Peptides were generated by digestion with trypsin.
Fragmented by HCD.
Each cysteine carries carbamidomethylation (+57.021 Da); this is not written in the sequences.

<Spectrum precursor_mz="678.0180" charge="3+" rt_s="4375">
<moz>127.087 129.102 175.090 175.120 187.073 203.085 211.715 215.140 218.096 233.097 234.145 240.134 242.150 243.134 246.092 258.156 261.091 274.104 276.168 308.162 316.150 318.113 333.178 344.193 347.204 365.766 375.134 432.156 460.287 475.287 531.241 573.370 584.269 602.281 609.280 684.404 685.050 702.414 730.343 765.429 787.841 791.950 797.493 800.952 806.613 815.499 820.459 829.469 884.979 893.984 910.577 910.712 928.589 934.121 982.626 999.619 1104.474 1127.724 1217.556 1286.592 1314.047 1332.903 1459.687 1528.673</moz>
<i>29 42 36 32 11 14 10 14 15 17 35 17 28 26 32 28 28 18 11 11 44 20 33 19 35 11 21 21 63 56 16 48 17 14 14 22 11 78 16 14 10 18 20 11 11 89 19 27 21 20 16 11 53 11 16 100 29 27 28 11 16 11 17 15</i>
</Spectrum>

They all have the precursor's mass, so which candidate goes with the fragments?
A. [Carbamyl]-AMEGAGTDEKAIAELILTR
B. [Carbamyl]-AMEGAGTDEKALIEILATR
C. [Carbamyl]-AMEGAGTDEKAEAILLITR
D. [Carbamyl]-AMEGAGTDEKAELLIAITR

The answer is B. The b and y ions that match come to 16 for A, 22 for B, 13 for C and 17 for D.

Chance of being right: 99%
Peak assignments:
* 999.619 = y9
* 815.499 = y7
* 702.414 = y6
* 460.287 = y4
* 928.589 = y8
* 573.370 = y5
* 347.204 = y3
* 175.120 = y1
* 246.092 = b2
* 1104.474 = b11
* 261.091 = int. ME
* 258.156 = y2-H2O
* 1217.556 = b12
* 829.469 = y16++
* 1127.724 = y10
* 243.134 = int. IE
* 684.404 = y6-H2O
* 375.134 = b3
* 432.156 = b4
* 884.979 = y17-H2O++
* 893.984 = y17++
* 318.113 = int. MEG
* 797.493 = y7-H2O
* 820.459 = y16-H2O++
* 274.104 = int. GTD
* 791.950 = y15-H2O++
* 1459.687 = b14
* 233.097 = int. ME-CO
* 730.343 = b14++
* 910.577 = y8-H2O
* 218.096 = a2
* 765.429 = y14++
* 215.140 = int. IE-CO
* 609.280 = b12++
* 187.073 = int. EG
* 276.168 = y2
* 800.952 = y15++